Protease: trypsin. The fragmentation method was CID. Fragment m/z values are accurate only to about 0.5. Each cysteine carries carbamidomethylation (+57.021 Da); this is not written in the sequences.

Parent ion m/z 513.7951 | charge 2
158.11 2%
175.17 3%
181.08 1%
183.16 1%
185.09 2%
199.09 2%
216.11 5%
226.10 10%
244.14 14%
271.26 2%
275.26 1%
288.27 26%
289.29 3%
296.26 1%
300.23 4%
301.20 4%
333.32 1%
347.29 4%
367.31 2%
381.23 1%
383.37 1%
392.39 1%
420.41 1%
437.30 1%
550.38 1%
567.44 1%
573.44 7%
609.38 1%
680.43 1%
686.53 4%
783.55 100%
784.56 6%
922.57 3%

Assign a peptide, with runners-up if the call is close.
NEPLLLAEK
ID confidence: secure, 99%
Alternative assignments: n/a

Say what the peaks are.
a2 = 216.11; b2-H2O = 226.10; b2 = 244.14; y3 = 347.29; y5 = 573.44; b6 = 680.43; y6 = 686.53; y7 = 783.55; y7 13C = 784.56

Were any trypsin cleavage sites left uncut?
No missed sites.

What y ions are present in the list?
y3, y5, y6 and y7.

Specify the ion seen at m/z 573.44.
The peak at m/z 573.44 is assigned to y5, which represents the last 5 residues (LLAEK), charge 1+.

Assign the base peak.
The identity of the m/z 783.55 peak is y7: the last 7 residues (PLLLAEK), charge 1+.